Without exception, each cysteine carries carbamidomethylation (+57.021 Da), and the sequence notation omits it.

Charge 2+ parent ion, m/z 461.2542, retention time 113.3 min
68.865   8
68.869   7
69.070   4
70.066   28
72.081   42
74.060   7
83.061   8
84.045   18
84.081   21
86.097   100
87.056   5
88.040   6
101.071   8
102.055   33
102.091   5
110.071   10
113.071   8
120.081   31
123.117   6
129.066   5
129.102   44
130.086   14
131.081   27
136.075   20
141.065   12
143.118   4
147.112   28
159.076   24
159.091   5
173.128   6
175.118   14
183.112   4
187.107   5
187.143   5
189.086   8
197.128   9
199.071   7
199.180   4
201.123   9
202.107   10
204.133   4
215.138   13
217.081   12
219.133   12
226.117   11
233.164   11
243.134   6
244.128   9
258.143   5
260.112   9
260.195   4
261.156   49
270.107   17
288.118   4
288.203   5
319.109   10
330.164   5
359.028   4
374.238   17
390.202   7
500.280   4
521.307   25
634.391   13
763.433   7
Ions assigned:
147.11: y1 +K
261.16: y2 +N
374.24: y3 +I
521.31: y4 +F
634.39: y5 +I
763.43: y6 +E
159.08: b2 +AS
288.12: b3 +E
129.10: y1-H2O
130.09: y1-NH3
244.13: y2-NH3
141.07: b2-H2O
270.11: b3-H2O
131.08: a2
189.09: int SE-CO
199.07: int SE-H2O
215.14: int EI-CO
217.08: int SE
243.13: int EI
330.16: int SEI
390.20: int EIF
84.05: immonium E-H2O
84.08: immonium K-NH3
86.10: immonium L/I
87.06: immonium N
102.06: immonium E
120.08: immonium F
Hits: {"ASEIFINK": "confident, 99%"}
PTMs: none
Chemical formula: C42H68N10O13
Precursor error: -3.1 ppm
Matched intensity: 63%
Backbone bonds with an ion: 6 of 7
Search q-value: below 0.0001
Source protein: Non-POU domain-containing octamer-binding protein isoform X1 (nono, A0AC58JHG1)
Location: 98-105
Precursor neutral mass: 920.494 Da

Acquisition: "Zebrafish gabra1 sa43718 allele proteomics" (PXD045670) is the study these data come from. Sample source (organism): Danio rerio. Sample details: material: whole brain homogenate. For digestion, trypsin was used. Note that the instrument was Q Exactive.